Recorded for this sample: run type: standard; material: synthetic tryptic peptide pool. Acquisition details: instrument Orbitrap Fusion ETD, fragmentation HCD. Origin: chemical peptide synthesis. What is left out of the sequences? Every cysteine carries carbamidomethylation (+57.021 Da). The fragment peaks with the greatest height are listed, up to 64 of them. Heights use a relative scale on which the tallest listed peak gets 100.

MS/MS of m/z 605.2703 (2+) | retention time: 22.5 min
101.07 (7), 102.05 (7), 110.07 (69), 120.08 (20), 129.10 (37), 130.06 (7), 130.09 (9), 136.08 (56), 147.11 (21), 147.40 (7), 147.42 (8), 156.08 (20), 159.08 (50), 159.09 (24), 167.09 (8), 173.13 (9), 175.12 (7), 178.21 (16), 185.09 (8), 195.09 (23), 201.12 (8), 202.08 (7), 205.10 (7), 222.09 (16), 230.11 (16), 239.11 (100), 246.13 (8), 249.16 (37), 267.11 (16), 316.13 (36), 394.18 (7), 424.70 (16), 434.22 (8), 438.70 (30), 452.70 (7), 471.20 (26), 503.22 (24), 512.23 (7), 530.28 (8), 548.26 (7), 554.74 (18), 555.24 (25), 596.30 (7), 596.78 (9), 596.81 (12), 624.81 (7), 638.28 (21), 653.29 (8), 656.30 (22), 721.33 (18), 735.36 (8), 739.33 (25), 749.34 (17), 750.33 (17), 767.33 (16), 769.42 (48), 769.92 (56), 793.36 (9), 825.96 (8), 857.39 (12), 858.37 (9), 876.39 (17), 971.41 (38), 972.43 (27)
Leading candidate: THNGESLHEW
Probability correct: 99%
Mods: none
Elemental formula: C52H72N16O18
Calculated mass: 1208.5210 Da
Observed mass: 1208.526 Da
Specificity: one end was not made by the enzyme
Fragment ions:
101.07 7 unassigned
102.05 7 imm(E)
110.07 69 imm(H)
120.08 20 unassigned
129.10 37 unassigned
130.06 7 unassigned
130.09 9 unassigned
136.08 56 unassigned
147.11 21 unassigned
147.40 7 unassigned
147.42 8 unassigned
156.08 20 unassigned
159.08 50 unassigned
159.09 24 imm(W)
167.09 8 unassigned
173.13 9 unassigned
175.12 7 unassigned
178.21 16 unassigned
185.09 8 unassigned
195.09 23 unassigned
201.12 8 unassigned
202.08 7 unassigned
205.10 7 y1
222.09 16 unassigned
230.11 16 unassigned
239.11 100 b2
246.13 8 unassigned
249.16 37 unassigned
267.11 16 unassigned
316.13 36 y2-H2O
394.18 7 unassigned
424.70 16 unassigned
434.22 8 unassigned
438.70 30 b8++
452.70 7 unassigned
471.20 26 y3
503.22 24 b9++
512.23 7 unassigned
530.28 8 unassigned
548.26 7 unassigned
554.74 18 y9++
555.24 25 y9++ isotope
596.30 7 unassigned
596.78 9 unassigned
596.81 12 unassigned
624.81 7 unassigned
638.28 21 unassigned
653.29 8 unassigned
656.30 22 unassigned
721.33 18 b7-H2O
735.36 8 unassigned
739.33 25 b7
749.34 17 unassigned
750.33 17 unassigned
767.33 16 unassigned
769.42 48 unassigned
769.92 56 unassigned
793.36 9 unassigned
825.96 8 unassigned
857.39 12 unassigned
858.37 9 b8-H2O
876.39 17 b8
971.41 38 y8
972.43 27 y8 isotope